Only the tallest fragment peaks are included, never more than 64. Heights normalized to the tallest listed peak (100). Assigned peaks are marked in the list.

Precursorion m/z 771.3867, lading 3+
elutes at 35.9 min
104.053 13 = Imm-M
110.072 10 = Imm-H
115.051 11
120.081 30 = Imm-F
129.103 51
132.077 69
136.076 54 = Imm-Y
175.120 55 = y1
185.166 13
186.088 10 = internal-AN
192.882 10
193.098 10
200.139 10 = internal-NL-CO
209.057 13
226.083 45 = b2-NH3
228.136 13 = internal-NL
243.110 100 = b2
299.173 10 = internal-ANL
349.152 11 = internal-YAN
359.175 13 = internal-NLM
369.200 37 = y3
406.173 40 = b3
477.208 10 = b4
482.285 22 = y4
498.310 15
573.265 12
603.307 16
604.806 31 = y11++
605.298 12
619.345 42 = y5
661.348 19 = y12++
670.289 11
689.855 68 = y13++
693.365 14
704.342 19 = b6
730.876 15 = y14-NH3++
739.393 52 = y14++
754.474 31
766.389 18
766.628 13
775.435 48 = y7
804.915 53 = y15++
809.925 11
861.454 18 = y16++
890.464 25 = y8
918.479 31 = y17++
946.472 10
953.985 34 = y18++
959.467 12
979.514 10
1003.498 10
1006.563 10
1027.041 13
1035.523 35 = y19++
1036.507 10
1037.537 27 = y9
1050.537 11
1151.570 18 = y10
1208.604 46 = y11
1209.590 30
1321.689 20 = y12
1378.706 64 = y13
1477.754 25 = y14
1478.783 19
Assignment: NQYANLMVGLGNFDGVHLGHR
Confidence in the match: 99%
Could also be: nothing close
Mods: none
Chemical formula: C101H154N32O29S
Calculated mass: 2311.1280 Da
Error: +4.4 ppm
Cleavages seen: 17 of 20
Source protein: Riboflavin biosynthesis protein (SAMN02745219_00311, A0A1M6B508)
Protein positions: 12-32
Order not fixed by the main ion series: N1-Q2, G15-V16, G19-H20

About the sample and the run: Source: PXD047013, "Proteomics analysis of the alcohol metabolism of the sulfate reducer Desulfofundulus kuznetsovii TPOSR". Sample origin: Desulfofundulus sp. TPOSR. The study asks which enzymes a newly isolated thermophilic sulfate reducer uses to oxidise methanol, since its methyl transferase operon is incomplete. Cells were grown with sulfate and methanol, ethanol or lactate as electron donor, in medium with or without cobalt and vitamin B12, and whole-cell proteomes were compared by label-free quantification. The sample: strain: TPOSR (DSM 110707); genome: GCF_011393055.1; material: cells; treatment: lactate (20 mM) as electron donor; time: mid-exponential phase. Proteins were digested with trypsin. The instrument was Orbitrap Exploris 480, and the fragmentation method was HCD.